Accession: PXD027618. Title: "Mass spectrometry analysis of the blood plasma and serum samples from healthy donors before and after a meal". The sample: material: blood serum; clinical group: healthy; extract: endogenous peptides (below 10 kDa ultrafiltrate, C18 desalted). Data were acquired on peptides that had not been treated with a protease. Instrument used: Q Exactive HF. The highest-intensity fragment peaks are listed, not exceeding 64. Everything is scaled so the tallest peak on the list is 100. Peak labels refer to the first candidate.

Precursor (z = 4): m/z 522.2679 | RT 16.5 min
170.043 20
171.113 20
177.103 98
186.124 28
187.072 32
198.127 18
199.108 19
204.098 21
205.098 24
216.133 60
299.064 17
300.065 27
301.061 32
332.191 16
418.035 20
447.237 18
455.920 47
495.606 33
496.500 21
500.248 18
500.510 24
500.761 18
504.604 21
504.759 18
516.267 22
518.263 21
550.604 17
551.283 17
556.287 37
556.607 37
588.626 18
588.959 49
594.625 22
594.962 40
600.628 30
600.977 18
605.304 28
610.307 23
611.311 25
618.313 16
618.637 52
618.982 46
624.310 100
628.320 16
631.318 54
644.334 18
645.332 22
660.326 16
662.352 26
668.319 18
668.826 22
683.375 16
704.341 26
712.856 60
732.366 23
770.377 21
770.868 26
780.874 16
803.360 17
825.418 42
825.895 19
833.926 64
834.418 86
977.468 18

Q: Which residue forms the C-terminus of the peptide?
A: Residue: alanine (A).

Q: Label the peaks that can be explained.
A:
204.098 → y2+ +NA
332.191 → y3+ +K
977.468 → y8+
631.318 → y11++ +GVQ
712.856 → y12++ +Y
518.263 → y13+++ +K
833.926 → y15++ +GG
556.287 → y15+++
605.304 → y16+++ +F
624.310 → y17+++ +G
500.510 → y18++++ +K
216.133 → b2+ +SK
662.352 → b7+
825.418 → b8+ +Y
628.320 → b17+++
187.072 → y2-NH3+
704.341 → y12-NH3++
198.127 → b2-H2O+
199.108 → b2-NH3+
516.267 → b6-H2O+
644.334 → b7-H2O+
645.332 → b7-NH3+
668.319 → b13-NH3++
500.761 → y18++++ isotope
668.826 → b13-NH3++ isotope
834.418 → y15++ isotope

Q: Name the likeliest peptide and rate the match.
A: SKGFGGKYGVQKDRMDKNA 99%